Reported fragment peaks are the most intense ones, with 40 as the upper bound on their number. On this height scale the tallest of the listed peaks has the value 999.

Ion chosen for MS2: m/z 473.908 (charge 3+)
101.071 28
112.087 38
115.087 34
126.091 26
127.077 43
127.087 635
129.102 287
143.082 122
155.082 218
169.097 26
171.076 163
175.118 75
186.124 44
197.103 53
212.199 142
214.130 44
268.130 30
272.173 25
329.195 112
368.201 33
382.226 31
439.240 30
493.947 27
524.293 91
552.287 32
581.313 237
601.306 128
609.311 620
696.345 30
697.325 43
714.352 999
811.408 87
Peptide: [Acetyl]-QPASAKWYDRR (prob. 85%)
Elemental formula: C63H94N20O18
Monoisotopic mass: 1418.7055 Da
Intensity explained: 26%
Bond coverage: 4 of 10
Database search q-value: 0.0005
Protein match: Prostaglandin E synthase 3 (PTGES3, Q15185)
Position in protein: 2-12
Species: Homo sapiens
Ion assignments:
imm Q	101.071
imm R-NH3	112.087
a1	143.082
b1	171.076
y1	175.118
b2	268.130
y4	609.311
b7	811.408

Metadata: Organism of origin: Homo sapiens. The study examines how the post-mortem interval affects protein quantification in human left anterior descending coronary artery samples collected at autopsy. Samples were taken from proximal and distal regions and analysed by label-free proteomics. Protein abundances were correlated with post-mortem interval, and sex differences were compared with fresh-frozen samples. The sample: material: left anterior descending coronary artery, proximal segment. The digestion used trypsin. MS instrument: Q Exactive HF | fragmentation: HCD.